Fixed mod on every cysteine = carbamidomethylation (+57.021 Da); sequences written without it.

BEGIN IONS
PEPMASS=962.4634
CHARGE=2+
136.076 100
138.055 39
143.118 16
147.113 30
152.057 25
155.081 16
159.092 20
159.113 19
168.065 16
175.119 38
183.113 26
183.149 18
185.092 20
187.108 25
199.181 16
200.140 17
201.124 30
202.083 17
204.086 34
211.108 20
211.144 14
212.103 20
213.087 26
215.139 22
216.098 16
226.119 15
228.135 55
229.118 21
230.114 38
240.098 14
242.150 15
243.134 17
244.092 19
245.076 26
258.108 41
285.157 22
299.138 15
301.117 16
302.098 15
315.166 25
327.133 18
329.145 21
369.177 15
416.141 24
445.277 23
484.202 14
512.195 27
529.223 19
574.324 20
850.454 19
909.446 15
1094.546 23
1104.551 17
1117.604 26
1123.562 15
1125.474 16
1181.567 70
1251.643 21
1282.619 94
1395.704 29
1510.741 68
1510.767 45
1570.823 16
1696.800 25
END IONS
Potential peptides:
1) LNGEDITSDEYLENALK (firm, 99%)
PTMs: none; Molecular formula: C82H130N20O33; Error: +0.7 ppm; Cleavages seen: 11 of 16
Fragment ions:
| m/z | ion |
|---|---|
| 136.076 | Y immonium |
| 147.113 | y1 |
| 200.140 | a2 |
| 211.108 | b2-NH3 |
| 228.135 | b2 |
| 285.157 | b3 |
| 301.117 | internal NGE |
| 302.098 | internal GED |
| 416.141 | internal NGED |
| 445.277 | y4 |
| 512.195 | b5-NH3 |
| 529.223 | b5 |
| 574.324 | y5 |
| 850.454 | y7 |
| 1094.546 | y9 |
| 1181.567 | y10 |
| 1282.619 | y11 |
| 1395.704 | y12 |
| 1510.741 | y13 |
| 1696.800 | y15 |

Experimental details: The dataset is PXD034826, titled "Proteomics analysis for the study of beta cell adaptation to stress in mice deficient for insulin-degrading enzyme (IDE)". Sample from Mus musculus. Recorded for this sample: strain: NOD; material: pancreatic islets. enzyme=trypsin. MS used: timsTOF. Fragment peaks have been charge-reduced to 1+ wherever their charge could be determined.